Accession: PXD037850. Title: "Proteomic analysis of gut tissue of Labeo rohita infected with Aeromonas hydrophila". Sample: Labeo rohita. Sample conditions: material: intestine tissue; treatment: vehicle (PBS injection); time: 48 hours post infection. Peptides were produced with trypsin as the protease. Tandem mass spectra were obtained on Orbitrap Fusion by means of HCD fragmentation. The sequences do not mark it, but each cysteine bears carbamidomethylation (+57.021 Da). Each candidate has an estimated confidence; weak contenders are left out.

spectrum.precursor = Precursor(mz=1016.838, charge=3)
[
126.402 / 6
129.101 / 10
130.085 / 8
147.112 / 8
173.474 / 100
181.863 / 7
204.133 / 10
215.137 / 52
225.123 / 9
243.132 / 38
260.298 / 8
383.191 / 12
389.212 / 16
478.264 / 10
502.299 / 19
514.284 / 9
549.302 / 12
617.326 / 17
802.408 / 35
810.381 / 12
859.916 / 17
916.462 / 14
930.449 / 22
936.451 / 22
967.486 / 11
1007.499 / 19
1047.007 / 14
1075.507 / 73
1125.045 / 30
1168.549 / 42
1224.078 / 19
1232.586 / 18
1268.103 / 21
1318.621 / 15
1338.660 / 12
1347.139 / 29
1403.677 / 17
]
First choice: EILGTAQSVGCTIDGRPPHDVIDDINAGK
Confidence: very high, 99%
Modified residues: only the fixed ones
Molecular formula: C128H210N38O46S
Monoisotopic mass: 3047.4982 Da
Share of listed intensity explained: 68%
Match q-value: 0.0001
Measured neutral mass: 3047.492 Da
Peak identities:
* 129.101 = y1-H2O
* 130.085 = y1-NH3
* 147.112 = y1
* 204.133 = y2
* 215.137 = a2
* 225.123 = b2-H2O
* 243.132 = b2
* 389.212 = y4
* 502.299 = y5
* 514.284 = b5
* 617.326 = y6
* 802.408 = y15^2
* 859.916 = y16^2
* 916.462 = y17^2
* 1047.007 = y19^2
* 1075.507 = y20^2
* 1125.045 = y21^2
* 1168.549 = y22^2
* 1224.078 = y23-NH3^2
* 1232.586 = y23^2
* 1268.103 = y24^2
* 1318.621 = y25^2
* 1347.139 = y26^2
* 1403.677 = y27^2